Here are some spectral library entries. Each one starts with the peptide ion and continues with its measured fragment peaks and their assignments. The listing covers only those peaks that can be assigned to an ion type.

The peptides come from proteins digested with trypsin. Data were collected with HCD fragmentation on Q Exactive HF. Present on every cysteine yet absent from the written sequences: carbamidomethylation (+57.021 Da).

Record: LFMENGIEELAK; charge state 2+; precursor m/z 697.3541
233.164 100 (a2+)
120.081 78 (imm(F))
261.159 54 (b2+)
1133.546 43 (y10+)
1002.506 33 (y9+)
873.464 28 (y8+)
589.317 18 (y5+)
759.423 17 (y7+)
251.120 15 (internal FM-CO)
261.089 13 (internal ME)
218.149 11 (y2+)
147.112 11 (y1+)
460.275 11 (y4+)
331.233 11 (y3+)
233.095 10 (internal ME-CO)
104.053 10 (imm(M))
129.102 9 (y1-H2O+)
984.499 8 (y9-H2O+)
1280.614 7 (y11+)
130.086 6 (y1-NH3+)
279.115 5 (internal FM)
372.175 4 (internal IEE)
702.404 4 (y6+)
856.445 4 (y8-NH3+)
259.091 4 (internal EE)
285.155 3 (internal NGI)
375.132 3 (internal MEN)
1116.512 3 (y10-NH3+)
392.198 3 (b3+)
442.264 3 (y4-H2O+)
408.157 3 (internal FME)
215.138 3 (internal IE-CO)
571.306 3 (y5-H2O+)
414.196 3 (internal ENGI)
301.113 2 (internal ENG)
1115.534 2 (y10-H2O+)
201.122 2 (y2-NH3+)
432.154 2 (internal MENG)
429.197 2 (internal GIEE)
243.133 2 (internal IE)
200.139 2 (y2-H2O+)
354.165 2 (internal IEE-H2O)
443.211 2 (internal EELA)
Confidence in the match: confident

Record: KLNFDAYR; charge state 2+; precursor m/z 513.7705
175.119 100 (y1+)
785.356 87 (y6+)
898.439 66 (y7+)
136.075 65 (imm(Y))
409.219 33 (y3+)
120.081 24 (imm(F))
158.092 18 (y1-NH3+)
671.312 18 (y5+)
524.244 11 (y4+)
242.185 9 (b2+)
505.255 8 (prec-NH3++)
768.327 8 (y6-NH3+)
214.191 6 (a2+)
Confidence in the match: confident

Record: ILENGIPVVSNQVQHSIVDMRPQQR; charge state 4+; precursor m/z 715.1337
1109.574 100 (y19++)
740.053 96 (y19+++)
199.180 79 (a2+)
408.217 69 (y6++)
961.981 62 (y16++)
169.133 62 (internal PV-CO)
1011.516 46 (y17++)
197.128 42 (internal PV)
227.175 35 (b2+)
301.113 34 (internal ENG)
815.427 31 (y6+)
675.013 27 (y17+++ isotope)
747.882 21 (y12++)
283.103 21 (internal ENG-H2O)
285.155 20 (internal NGI)
414.196 19 (internal LENG)
674.679 18 (y17+++)
296.196 17 (internal PVV)
226.082 16 (internal EN-H2O)
527.282 16 (b5+)
797.418 15 (y13++)
510.253 15 (b5-NH3+)
175.118 15 (y1+)
683.852 14 (y11++)
918.465 14 (y15++)
1003.504 13 (y17-NH3++ isotope)
861.447 11 (y14++)
172.071 11 (internal NG)
1061.048 11 (y18++)
243.133 10 (internal LE)
641.989 10 (y16+++ isotope)
499.287 10 (a5+)
615.322 9 (y10++)
1003.006 8 (y17-NH3++)
244.092 8 (internal EN)
641.659 7 (y16+++)
1101.062 7 (y19-NH3++)
356.217 7 (b3+)
144.076 6 (internal NG-CO)
110.071 6 (imm(H))
Confidence in the match: confident

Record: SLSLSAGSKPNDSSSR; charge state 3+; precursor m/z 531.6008
173.129 100 (a2+)
762.338 71 (y7+)
596.781 33 (y12++)
201.124 26 (b2+)
696.840 21 (y14++)
270.145 18 (b3-H2O+)
436.215 13 (y4+)
553.266 12 (y11++)
288.155 12 (b3+)
517.747 10 (y10++)
1034.486 10 (y10+)
216.134 8 (internal SK)
653.324 6 (y13++)
890.435 5 (y8+)
445.721 5 (y8++)
175.119 4 (y1+)
1192.557 4 (y12+)
131.082 4 (internal SA-CO)
1105.525 4 (y11+)
255.145 4 (internal GSK-H2O)
977.467 4 (y9+)
665.284 4 (y6+)
587.776 4 (y12-H2O++)
273.156 3 (internal GSK)
198.124 3 (internal SK-H2O)
381.673 3 (y7++)
745.314 3 (y7-NH3+)
303.130 3 (internal SAGS)
159.077 3 (internal SA)
688.339 2 (y14-H2O++ isotope)
216.098 2 (internal SAG)
551.243 2 (y5+)
687.832 2 (y14-H2O++)
489.237 2 (y9++)
744.328 2 (y7-H2O+)
383.229 2 (b4-H2O+)
183.113 2 (b2-H2O+)
509.236 1 (y10-NH3++)
349.184 1 (y3+)
Confidence in the match: confident

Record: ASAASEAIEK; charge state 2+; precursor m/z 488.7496
147.113 100 (y1+)
258.144 74 (y2-H2O+)
276.155 74 (y2+)
129.102 72 (y1-H2O+)
676.349 54 (y6+)
131.082 54 (a2+)
747.388 50 (y7+)
159.076 49 (b2+)
130.086 49 (y1-NH3+)
212.103 44 (b3-H2O+)
818.424 32 (y8+)
389.239 27 (y3+)
141.066 17 (b2-H2O+)
288.118 17 (internal ASE)
230.114 16 (b3+)
460.276 13 (y4+)
905.458 12 (y9+)
Confidence in the match: confident